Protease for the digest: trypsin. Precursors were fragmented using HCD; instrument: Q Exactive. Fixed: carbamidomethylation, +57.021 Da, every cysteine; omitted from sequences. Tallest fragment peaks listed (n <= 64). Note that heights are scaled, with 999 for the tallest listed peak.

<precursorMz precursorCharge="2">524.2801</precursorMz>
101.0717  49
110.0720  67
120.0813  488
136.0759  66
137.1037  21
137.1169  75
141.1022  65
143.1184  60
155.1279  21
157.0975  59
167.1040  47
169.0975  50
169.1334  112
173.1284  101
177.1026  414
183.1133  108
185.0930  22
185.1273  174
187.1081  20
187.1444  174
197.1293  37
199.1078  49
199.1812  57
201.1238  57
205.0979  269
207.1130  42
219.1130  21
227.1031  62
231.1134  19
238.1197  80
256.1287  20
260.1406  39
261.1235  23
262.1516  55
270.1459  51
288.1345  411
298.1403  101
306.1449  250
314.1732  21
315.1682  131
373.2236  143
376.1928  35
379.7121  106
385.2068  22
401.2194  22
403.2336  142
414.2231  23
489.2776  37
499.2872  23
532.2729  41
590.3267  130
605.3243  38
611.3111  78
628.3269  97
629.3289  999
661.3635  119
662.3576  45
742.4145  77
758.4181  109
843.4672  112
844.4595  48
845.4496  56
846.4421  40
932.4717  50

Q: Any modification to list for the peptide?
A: The answer is yes: a heavy SILAC label on R9.

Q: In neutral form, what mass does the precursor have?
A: 1046.546 Da. Working: subtract the proton mass 1.00728 from the m/z, then multiply by 2.

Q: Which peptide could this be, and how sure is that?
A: GFTIPEAFR(+10) (99%)

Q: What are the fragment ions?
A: 185.1273: y1, 403.2336: y3, 532.2729: y4, 629.3289: y5, 315.1682: y5²⁺, 742.4145: y6, 843.4672: y7, 205.0979: b2, 306.1449: b3, 288.1345: b3-H2O, 401.2194: b4-H2O, 177.1026: a2, 199.1078: internal PE-CO, 219.1130: internal AF, 227.1031: internal PE, 298.1403: internal PEA, 120.0813: immonium F

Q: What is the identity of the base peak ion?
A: The ion y5 gives the peak at m/z 629.3289; it corresponds to the last 5 residues (PEAFR), charge 1+.

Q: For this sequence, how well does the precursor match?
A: Expected m/z 524.2785; deviation +3.0 ppm.